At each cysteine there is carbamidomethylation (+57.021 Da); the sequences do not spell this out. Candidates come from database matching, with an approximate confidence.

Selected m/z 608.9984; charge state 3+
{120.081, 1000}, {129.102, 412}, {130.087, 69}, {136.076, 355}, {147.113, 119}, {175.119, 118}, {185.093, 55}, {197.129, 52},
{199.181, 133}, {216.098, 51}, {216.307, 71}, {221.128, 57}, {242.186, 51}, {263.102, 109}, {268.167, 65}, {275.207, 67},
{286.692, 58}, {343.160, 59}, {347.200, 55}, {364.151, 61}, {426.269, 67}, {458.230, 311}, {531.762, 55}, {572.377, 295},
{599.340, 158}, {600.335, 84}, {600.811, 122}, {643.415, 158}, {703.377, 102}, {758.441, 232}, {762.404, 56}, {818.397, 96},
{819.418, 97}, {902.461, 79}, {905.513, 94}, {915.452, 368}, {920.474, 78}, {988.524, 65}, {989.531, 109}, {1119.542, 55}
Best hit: KLEEVYGTFDAPSLKK
Probability correct: 99%
Modifications: none
Theoretical neutral mass: 1823.9669 Da
Precursor error: +3.5 ppm
Backbone bonds with an ion: 10 of 15
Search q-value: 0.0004
Organism: Brachypodium distachyon
Peak identities:
- 147.11: y1
- 275.21: y2
- 572.38: y5
- 286.69: y5^2+
- 643.42: y6
- 758.44: y7
- 905.51: y8
- 242.19: b2
- 599.34: b5
- 762.40: b6
- 819.42: b7
- 920.47: b8
- 129.10: y1-18
- 130.09: y1-17
- 989.53: y9-17
- 902.46: b8-18
- 185.09: internal-PS
- 263.10: internal-FD
- 364.15: internal-TFD
- 426.27: internal-PSLK
- 120.08: F immonium
- 136.08: Y immonium

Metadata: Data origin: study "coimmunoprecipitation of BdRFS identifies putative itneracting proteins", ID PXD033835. The biological material was derived from Brachypodium distachyon. Experimental condition: material: leaf; health: healthy; extract: co-immunoprecipitation eluate, in-gel trypsin digest. Proteins were digested with trypsin. Spectra were recorded on Q Exactive HF using HCD fragmentation.